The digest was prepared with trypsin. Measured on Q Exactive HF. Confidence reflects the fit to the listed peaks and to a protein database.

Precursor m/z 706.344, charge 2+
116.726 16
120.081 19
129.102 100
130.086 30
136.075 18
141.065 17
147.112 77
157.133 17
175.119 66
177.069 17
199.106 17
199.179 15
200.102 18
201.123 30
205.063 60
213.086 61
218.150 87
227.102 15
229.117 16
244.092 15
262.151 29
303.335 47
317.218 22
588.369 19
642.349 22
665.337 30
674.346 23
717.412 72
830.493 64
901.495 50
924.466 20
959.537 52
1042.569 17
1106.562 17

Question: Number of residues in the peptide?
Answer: It contains 13 residues.

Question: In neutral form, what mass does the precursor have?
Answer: 1410.673 Da = 2 × (m/z − 1.00728).

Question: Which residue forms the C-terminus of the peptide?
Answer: Lysine, i.e. K.

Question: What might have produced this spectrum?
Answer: M[Oxidation]GTM[Oxidation]EIESALVAK (prob. 99%)

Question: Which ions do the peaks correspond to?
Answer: 147.112 is y1 +K | 218.150 is y2 +A | 317.218 is y3 +V | 588.369 is y6 +SAL | 717.412 is y7 +E | 830.493 is y8 +I | 959.537 is y9 +E | 205.063 is b2 +M[Oxidation]G | 129.102 is y1-H2O | 130.086 is y1-NH3 | 201.123 is y2-NH3 | 1042.569 is y10-CH4SO | 141.065 is b2-CH4SO | 177.069 is a2 | 674.346 is precursor-CH4SO^2

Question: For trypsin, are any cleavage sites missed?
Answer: It has none.

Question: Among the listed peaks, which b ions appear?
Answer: b2.

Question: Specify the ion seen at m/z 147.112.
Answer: You are looking at y1 at m/z 147.112, which corresponds to the last residue (K), charge 1+.